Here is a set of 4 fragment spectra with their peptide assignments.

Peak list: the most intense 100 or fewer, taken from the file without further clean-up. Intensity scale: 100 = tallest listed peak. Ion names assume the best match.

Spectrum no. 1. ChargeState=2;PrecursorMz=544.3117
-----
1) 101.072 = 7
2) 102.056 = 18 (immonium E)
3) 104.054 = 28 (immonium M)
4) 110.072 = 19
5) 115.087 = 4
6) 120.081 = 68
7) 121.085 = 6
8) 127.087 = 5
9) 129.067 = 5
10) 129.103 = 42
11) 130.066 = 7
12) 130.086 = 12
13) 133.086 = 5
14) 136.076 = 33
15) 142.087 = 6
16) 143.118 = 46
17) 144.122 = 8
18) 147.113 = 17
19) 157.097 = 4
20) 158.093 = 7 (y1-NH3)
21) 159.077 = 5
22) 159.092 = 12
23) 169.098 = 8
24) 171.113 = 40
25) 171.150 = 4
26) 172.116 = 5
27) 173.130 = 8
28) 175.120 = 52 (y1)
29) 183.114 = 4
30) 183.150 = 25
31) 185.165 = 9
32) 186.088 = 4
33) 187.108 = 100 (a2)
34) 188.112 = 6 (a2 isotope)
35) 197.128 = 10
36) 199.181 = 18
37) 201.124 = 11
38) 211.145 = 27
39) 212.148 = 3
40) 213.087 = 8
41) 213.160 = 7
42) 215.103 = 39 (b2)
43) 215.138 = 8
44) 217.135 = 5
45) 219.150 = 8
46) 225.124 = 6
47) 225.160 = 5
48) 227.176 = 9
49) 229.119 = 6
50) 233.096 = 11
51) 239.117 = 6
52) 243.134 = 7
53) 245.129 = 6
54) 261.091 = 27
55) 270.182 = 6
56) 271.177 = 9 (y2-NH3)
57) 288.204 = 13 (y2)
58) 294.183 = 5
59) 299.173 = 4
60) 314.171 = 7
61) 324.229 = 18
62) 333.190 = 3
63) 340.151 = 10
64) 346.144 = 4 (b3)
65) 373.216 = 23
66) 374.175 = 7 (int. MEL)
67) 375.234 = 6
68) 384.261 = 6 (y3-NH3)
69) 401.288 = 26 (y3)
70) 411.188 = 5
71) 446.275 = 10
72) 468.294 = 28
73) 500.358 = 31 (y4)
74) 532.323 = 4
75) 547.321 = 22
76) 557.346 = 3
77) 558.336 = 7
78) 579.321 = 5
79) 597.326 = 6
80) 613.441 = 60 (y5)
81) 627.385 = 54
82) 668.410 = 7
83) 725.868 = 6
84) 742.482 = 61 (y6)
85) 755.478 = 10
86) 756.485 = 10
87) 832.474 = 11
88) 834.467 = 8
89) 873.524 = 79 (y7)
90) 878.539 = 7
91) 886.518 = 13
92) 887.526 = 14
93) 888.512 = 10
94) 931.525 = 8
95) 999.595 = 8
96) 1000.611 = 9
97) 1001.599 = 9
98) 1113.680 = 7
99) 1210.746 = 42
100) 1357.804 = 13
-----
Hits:
* DVMELVLIR - 99%
Formula: C48H86N12O14S
Source protein: Uncharacterized protein (1F7.275, Q586C8)
Species: Trypanosoma brucei

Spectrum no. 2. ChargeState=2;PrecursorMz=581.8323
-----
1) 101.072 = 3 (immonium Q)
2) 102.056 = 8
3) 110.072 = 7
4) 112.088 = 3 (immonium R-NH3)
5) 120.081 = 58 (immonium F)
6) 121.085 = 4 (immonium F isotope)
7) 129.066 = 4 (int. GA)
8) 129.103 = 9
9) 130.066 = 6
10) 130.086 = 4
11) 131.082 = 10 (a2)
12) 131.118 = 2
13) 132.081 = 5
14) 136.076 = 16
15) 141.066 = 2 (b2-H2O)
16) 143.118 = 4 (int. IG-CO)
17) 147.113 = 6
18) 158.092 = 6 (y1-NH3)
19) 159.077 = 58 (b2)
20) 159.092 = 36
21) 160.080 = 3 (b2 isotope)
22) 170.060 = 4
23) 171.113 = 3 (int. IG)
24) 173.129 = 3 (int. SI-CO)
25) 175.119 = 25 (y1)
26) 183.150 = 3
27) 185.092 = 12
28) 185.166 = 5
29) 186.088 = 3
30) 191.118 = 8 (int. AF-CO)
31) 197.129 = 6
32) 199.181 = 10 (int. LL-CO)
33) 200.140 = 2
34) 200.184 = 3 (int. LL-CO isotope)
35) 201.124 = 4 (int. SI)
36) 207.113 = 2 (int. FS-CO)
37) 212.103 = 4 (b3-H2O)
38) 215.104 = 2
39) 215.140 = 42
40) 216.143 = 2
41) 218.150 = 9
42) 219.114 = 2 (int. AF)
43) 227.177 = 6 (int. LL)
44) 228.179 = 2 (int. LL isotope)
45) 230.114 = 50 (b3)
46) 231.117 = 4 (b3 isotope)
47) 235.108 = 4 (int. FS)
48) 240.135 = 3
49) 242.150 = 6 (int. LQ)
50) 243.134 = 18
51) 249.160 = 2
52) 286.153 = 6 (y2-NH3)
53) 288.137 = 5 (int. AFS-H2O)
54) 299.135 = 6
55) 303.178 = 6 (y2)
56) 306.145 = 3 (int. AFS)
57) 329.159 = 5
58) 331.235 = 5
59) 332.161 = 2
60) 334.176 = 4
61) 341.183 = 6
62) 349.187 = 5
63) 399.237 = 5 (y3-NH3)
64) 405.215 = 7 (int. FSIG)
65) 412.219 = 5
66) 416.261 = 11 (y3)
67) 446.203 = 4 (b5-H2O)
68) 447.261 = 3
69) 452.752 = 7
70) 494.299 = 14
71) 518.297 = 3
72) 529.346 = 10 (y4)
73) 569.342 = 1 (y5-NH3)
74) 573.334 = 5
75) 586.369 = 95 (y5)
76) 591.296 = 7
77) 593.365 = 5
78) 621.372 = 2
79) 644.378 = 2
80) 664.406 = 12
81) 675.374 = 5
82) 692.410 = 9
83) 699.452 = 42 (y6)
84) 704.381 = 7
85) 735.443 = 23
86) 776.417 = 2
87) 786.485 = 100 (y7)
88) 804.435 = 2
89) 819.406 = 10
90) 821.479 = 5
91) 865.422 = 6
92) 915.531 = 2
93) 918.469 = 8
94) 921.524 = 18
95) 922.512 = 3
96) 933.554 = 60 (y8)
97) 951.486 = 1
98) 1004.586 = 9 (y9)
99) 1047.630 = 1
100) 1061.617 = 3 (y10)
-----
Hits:
* TGAFSIGLLQR - 99%
Formula: C52H87N15O15
Source protein: Probable eukaryotic initiation factor 4A (Tb09.160.3270, Q38F76)
Species: Trypanosoma brucei

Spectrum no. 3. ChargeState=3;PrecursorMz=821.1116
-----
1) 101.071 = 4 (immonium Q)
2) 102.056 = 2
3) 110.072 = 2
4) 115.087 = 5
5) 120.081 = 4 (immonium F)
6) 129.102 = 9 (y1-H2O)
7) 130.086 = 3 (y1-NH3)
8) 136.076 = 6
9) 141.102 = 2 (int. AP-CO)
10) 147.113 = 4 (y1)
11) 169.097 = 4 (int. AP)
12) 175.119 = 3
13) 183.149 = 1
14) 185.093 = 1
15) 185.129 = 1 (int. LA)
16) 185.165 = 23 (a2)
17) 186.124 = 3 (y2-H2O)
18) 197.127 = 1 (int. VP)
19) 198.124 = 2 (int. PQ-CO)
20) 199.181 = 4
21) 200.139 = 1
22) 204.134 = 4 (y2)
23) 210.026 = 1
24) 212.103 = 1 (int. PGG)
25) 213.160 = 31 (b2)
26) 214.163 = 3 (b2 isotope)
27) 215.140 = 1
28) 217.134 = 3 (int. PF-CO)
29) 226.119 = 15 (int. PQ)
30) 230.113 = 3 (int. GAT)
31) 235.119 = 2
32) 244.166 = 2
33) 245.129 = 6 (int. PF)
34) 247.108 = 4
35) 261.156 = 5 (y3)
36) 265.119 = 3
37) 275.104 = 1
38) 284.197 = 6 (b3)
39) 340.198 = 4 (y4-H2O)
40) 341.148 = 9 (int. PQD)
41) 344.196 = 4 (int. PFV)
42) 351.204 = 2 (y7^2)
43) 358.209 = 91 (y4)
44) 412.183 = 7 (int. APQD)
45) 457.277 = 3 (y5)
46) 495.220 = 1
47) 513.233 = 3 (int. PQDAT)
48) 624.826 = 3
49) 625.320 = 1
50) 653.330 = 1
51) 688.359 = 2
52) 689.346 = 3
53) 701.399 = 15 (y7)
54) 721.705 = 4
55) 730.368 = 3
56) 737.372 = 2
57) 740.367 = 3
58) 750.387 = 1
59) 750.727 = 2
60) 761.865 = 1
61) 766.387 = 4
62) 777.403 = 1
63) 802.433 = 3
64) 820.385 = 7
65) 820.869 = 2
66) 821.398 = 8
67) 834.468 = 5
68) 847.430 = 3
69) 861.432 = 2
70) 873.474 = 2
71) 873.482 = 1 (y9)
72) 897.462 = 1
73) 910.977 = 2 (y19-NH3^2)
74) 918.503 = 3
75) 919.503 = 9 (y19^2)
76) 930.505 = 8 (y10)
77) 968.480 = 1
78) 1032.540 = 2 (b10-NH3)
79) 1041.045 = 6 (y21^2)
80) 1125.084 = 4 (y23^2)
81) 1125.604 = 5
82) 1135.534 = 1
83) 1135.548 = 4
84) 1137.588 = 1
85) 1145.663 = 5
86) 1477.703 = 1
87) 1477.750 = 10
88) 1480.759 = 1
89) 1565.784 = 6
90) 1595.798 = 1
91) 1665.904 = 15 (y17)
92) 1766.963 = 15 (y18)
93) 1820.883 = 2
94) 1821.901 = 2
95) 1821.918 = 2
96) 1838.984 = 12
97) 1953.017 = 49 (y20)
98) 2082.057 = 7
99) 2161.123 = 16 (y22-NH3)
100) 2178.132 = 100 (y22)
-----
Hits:
* VLAPQDATPRPGTNIGATPFVPGGK - 99%
Formula: C110H177N31O33
Source protein: Uncharacterized protein (Tb06.30P15.460, Q586H3)
Species: Trypanosoma brucei

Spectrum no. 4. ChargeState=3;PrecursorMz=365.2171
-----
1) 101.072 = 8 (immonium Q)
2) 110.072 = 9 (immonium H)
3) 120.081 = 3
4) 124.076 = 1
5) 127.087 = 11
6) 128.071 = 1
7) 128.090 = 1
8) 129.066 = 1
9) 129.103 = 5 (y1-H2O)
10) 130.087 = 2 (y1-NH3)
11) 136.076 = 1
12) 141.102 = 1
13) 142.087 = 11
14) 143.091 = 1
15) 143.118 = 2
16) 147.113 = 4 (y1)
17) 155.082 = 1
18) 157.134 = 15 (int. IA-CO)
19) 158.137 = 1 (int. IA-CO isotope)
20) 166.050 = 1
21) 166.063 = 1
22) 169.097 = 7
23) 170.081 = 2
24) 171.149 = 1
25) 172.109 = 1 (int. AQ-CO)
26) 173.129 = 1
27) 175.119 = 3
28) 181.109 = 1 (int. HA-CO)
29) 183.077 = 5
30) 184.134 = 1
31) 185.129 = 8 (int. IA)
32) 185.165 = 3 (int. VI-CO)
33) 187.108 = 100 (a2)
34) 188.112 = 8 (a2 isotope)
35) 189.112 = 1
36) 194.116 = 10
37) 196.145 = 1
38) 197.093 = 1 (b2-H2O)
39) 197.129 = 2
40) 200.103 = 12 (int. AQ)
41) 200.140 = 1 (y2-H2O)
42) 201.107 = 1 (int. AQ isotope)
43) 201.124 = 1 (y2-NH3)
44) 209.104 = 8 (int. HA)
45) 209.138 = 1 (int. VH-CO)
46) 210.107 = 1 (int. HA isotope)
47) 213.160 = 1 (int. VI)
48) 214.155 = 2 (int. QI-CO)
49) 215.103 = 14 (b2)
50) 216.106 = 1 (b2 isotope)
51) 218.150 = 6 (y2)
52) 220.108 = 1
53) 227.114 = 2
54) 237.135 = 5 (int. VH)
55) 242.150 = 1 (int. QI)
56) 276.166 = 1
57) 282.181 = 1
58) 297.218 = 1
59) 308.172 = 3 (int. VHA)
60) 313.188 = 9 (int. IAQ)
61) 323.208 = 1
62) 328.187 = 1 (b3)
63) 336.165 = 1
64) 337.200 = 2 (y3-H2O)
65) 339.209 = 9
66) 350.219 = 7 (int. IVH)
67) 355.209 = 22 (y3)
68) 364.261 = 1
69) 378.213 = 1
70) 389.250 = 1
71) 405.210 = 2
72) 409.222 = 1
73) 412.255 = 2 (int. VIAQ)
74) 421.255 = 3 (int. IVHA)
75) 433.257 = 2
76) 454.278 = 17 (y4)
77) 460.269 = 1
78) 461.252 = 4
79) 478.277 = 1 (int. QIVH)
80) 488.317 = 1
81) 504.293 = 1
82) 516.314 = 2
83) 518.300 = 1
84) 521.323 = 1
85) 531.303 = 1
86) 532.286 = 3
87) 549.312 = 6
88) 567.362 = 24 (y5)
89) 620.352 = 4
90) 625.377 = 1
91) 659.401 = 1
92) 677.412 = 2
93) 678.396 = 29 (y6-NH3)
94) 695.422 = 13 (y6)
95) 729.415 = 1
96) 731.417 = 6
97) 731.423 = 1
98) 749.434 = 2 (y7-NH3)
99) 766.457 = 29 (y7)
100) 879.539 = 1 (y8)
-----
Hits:
* DVIAQIVHAK - 99%
Formula: C49H84N14O14
Source protein: 60S ribosomal protein L5, putative (Tb09.244.2730, Q38CY8)
Species: Trypanosoma brucei

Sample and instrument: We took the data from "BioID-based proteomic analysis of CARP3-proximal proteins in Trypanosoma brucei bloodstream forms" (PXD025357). The sample originates from Trypanosoma brucei. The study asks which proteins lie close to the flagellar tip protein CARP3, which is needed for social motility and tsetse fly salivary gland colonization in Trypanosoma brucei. Digest: trypsin. Spectrometer: Q Exactive. The peak lists were processed by MaxQuant, which moves fragments of known charge to their 1+ m/z.